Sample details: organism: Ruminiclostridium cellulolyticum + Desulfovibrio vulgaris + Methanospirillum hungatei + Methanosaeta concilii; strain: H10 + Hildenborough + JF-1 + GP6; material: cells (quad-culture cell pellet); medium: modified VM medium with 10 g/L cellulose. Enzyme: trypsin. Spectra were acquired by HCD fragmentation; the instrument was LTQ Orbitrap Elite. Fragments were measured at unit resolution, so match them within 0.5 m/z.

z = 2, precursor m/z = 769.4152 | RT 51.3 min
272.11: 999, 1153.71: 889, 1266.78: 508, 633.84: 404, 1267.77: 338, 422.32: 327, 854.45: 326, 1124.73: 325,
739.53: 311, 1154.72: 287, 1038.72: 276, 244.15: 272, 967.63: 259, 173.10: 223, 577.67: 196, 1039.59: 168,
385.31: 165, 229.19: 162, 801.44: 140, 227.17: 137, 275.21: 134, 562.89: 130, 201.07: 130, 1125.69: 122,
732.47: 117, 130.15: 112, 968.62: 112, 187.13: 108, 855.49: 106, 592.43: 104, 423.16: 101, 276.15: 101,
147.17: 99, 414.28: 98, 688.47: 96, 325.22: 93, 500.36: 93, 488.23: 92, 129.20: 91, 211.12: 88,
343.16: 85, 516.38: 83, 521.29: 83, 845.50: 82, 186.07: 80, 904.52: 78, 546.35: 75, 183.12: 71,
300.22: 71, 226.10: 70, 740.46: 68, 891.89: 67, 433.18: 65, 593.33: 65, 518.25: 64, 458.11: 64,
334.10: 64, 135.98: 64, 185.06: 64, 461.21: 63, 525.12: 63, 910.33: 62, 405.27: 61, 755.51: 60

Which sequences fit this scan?
DGVIDALDFAVFKK, near certain, 99%

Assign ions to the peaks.
129.20 y1-H2O | 130.15 y1-NH3 | 147.17 y1 | 173.10 b2 | 244.15 a3 | 272.11 b3 | 275.21 y2 | 385.31 b4 | 405.27 y3-NH3 | 422.32 y3 | 423.16 y3 M+1 | 500.36 b5 | 521.29 y4 | 577.67 y10 2+ | 592.43 y5 | 633.84 y11 2+ | 739.53 y6 | 740.46 y6 M+1 | 854.45 y7 | 855.49 y7 M+1 | 967.63 y8 | 968.62 y8 M+1 | 1038.72 y9 | 1039.59 y9 M+1 | 1153.71 y10 | 1154.72 y10 M+1 | 1266.78 y11 | 1267.77 y11 M+1

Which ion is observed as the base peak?
mz=272.11; ion=b3; description=the first 3 residues (DGV), charge 1+

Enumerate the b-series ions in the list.
b2, b3, b4 and b5.

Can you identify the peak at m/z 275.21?
The peak at m/z 275.21 is y2: the last 2 residues (KK), charge 1+.